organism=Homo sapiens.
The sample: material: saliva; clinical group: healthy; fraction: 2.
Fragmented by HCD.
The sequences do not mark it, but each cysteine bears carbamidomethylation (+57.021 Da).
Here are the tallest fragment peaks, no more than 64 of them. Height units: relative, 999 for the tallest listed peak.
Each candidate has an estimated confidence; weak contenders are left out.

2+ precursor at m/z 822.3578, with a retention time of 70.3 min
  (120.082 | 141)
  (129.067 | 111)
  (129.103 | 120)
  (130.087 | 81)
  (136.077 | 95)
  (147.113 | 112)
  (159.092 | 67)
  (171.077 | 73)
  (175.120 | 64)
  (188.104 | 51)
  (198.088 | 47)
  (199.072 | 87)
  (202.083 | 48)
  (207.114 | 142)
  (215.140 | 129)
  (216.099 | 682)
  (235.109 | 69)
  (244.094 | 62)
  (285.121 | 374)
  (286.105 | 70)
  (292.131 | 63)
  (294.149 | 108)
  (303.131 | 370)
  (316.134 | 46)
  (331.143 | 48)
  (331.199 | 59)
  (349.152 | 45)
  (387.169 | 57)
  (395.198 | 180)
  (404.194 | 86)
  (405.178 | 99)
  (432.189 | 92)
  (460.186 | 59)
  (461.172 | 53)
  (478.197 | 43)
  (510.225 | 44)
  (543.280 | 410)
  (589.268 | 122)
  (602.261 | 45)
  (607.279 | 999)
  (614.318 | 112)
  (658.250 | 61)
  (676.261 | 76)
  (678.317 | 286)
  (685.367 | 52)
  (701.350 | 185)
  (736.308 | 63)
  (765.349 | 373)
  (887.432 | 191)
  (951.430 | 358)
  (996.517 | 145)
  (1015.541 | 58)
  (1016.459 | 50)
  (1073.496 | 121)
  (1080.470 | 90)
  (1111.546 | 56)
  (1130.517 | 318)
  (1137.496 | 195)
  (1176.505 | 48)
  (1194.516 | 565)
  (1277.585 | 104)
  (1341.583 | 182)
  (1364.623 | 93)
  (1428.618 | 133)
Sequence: TNSFGGEWSAPDTM[+15.9949]K
How sure: secure
Modified residues: oxidation on M14 | Precursor error: +4.7 ppm | Matched intensity: 86% | Bond coverage: 13 of 14 | Source protein: Tripartite motif-containing protein 29 (TRIM29, Q14134) | Location: 455-469 | Taxon: Homo sapiens | Precursor neutral mass: 1642.701 Da | Order not shown by the fragments: T1-N2
Explained peaks: 147.113 [y1]; 294.149 [y2]; 395.198 [y3]; 510.225 [y4]; 607.279 [y5]; 678.317 [y6]; 765.349 [y7]; 951.430 [y8]; 1080.470 [y9]; 1137.496 [y10]; 1194.516 [y11]; 1341.583 [y12]; 1428.618 [y13]; 216.099 [b2]; 303.131 [b3]; 129.103 [y1-H2O]; 130.087 [y1-NH3]; 331.199 [y3-CH4SO]; 543.280 [y5-CH4SO]; 589.268 [y5-H2O]; 614.318 [y6-CH4SO]; 701.350 [y7-CH4SO]; 887.432 [y8-CH4SO]; 1073.496 [y10-CH4SO]; 1130.517 [y11-CH4SO]; 1176.505 [y11-H2O]; 1277.585 [y12-CH4SO]; 1364.623 [y13-CH4SO]; 198.088 [b2-H2O]; 199.072 [b2-NH3]; 285.121 [b3-H2O]; 286.105 [b3-NH3]; 432.189 [b4-H2O]; 676.261 [b7-NH3]; 188.104 [a2]; 202.083 [NS internal]; 207.114 [SF-CO internal]; 235.109 [SF internal]; 244.094 [GGE internal]; 292.131 [SFG internal]; 331.143 [NSF-H2O internal]; 349.152 [NSF internal]; 460.186 [GEWS internal]; 461.172 [PDTM[+15.9949] internal]; 120.082 [immonium F]; 159.092 [immonium W]